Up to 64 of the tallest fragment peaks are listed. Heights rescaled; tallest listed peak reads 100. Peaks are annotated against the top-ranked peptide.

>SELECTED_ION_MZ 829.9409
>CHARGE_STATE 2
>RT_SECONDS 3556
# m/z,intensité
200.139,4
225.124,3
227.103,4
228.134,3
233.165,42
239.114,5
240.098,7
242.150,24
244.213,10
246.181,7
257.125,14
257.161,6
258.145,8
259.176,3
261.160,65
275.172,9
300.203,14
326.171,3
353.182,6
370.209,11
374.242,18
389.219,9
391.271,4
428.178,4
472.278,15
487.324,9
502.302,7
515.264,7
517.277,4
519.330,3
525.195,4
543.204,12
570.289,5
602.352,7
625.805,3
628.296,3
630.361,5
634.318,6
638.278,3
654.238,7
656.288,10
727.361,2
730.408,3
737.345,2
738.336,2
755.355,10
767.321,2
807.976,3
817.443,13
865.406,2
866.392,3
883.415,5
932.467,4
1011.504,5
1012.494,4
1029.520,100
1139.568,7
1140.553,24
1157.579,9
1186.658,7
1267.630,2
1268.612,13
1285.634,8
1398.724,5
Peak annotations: [(1029.520, "y9"), (261.160, "b2"), (233.165, "a2"), (242.150, "IQ internal"), (1140.553, "y10-NH3"), (374.242, "b3"), (257.125, "QQ internal"), (817.443, "y7"), (1268.612, "b11-NH3"), (543.204, "PDSQD internal"), (370.209, "IQQ internal"), (656.288, "PDSQDL internal"), (275.172, "y2"), (389.219, "FIQ internal"), (1157.579, "y10"), (487.324, "y4"), (1285.634, "b11"), (258.145, "y2-NH3"), (515.264, "y9++"), (602.352, "y5"), (502.302, "b4"), (1139.568, "y10-H2O"), (634.318, "y11-H2O++"), (257.161, "y2-H2O"), (570.289, "y10-H2O++"), (630.361, "b5"), (1398.724, "y12"), (1011.504, "y9-H2O"), (428.178, "QPDS internal"), (932.467, "y8"), (1012.494, "y9-NH3"), (200.139, "VQ-CO internal"), (517.277, "FIQQ internal"), (228.134, "VQ internal"), (730.408, "y6"), (1267.630, "b11-H2O")]
Candidate: LFIQQPDSQDLVQK
Confidence in the match: near certain, 99%
Could also be: none
Molecular formula: C74H119N19O24; Theoretical neutral mass: 1657.8675 Da; Precursor mass error: -0.2 ppm; Matched intensity: 77%; Backbone bonds with an ion: 11 of 13; From protein: Adaptor protein (AP) family protein (EHI_013040, B1N2V8); Protein positions: 490-503; Measured neutral mass: 1657.867 Da; Stretches of unproven order: L1-F2, Q13-K14

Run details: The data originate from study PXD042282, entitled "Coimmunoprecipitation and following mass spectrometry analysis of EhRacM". The sample derives from Entamoeba histolytica HM-1:IMSS. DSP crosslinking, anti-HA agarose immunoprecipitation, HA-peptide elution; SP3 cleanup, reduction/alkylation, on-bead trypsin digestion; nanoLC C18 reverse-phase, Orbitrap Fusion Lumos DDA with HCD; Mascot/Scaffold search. Sample conditions: strain: HM-1:IMSS; material: trophozoites; genotype: HA-EhRacM overexpression; treatment: DSP crosslinking; medium: BIS medium; extract: anti-HA co-immunoprecipitation eluate. Cleaved with trypsin. MS instrument: Orbitrap Fusion Lumos.